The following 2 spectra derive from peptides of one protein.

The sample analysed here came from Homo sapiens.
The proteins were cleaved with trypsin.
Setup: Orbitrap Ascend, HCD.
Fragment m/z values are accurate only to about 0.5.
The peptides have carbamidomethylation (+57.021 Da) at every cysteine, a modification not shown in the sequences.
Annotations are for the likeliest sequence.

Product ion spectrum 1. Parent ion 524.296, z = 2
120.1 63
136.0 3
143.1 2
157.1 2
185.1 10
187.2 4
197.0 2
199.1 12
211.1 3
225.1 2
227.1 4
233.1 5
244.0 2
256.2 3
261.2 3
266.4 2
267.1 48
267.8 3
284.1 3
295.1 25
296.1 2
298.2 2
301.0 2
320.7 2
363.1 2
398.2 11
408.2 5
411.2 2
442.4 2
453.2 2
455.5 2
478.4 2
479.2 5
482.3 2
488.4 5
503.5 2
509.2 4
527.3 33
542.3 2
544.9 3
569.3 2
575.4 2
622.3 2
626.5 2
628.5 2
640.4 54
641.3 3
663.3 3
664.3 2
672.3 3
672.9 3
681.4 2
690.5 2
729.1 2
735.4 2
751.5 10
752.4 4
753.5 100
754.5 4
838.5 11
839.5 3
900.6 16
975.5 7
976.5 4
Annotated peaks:
y1: 185.1
a2: 267.1
y2: 284.1
b2: 295.1
y3: 398.2
b3: 408.2
y4-H2O: 509.2
y4: 527.3
y5: 640.4
y5 iso1: 641.3
y6-H2O: 735.4
y6: 753.5
y6 iso1: 754.5
y7: 900.6
Peptide: FFLLENVR[Label:13C(6)15N(4)]
ID confidence: confident
Not ruled out: -

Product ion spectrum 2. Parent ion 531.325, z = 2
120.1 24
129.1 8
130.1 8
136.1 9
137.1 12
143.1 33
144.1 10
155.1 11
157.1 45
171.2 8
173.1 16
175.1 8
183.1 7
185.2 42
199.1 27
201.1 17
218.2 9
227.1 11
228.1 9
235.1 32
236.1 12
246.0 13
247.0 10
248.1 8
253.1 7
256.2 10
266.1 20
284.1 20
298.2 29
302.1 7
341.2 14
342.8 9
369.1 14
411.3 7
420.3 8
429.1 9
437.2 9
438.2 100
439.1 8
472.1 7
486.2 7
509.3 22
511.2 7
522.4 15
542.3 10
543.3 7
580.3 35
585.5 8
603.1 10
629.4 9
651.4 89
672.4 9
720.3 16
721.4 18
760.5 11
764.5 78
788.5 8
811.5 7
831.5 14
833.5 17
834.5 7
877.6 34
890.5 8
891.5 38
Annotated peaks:
y1-H2O: 137.1
y1: 155.1
a2: 157.1
b2: 185.2
y2: 284.1
b3: 298.2
y3: 341.2
b4: 411.3
y4-H2O: 420.3
y4: 438.2
y4 iso1: 439.1
y5: 509.3
precursor-H2O 2+: 522.4
y6: 580.3
y7: 651.4
b8: 721.4
b9-H2O: 760.5
y8: 764.5
y9: 877.6
Peptide: AIILAAAPGEK[Label:13C(6)15N(2)]
ID confidence: confident
Not ruled out: -

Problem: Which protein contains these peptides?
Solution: DNA (cytosine-5)-methyltransferase 1 (DNMT1, P26358).